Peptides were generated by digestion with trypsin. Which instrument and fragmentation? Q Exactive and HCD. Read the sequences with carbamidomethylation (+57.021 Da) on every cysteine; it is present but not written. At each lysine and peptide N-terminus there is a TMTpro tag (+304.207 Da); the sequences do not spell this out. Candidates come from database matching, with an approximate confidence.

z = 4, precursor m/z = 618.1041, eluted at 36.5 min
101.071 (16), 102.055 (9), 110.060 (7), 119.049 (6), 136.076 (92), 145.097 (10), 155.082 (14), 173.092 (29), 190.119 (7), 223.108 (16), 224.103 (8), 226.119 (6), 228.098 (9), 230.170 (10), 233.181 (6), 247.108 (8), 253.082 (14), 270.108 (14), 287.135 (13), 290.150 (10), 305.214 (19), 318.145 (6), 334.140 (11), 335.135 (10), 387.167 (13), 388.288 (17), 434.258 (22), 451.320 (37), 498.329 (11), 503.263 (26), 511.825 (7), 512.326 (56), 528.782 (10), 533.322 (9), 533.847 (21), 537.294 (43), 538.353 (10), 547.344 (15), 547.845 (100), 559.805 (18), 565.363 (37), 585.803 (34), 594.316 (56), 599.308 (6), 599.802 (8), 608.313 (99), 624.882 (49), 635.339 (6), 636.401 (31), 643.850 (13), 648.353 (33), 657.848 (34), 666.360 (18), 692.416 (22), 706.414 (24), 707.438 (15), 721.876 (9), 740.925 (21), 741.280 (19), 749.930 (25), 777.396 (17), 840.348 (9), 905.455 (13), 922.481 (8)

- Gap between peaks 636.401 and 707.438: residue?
  Here the gap is 71.037, a match for alanine (A) with its residue mass of 71.037.

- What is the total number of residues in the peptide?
  15 residues.

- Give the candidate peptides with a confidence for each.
  KTGQAPGYSYTAANK 99%

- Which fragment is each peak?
  imm(Q): 101.07
imm(Y): 136.08
int APG: 226.12
int TGQ: 287.14
tag ion: 305.21
int PGY: 318.15
y1: 451.32
b4++: 512.33
b5++: 547.85
y2: 565.36
b7++: 624.88
y3: 636.40
b8++: 706.41
y4: 707.44
b9-H2O++: 740.93
b9++: 749.93

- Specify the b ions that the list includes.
  b4, b5, b7, b8 and b9.

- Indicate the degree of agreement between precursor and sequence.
  Expected m/z 618.1034; deviation +1.1 ppm.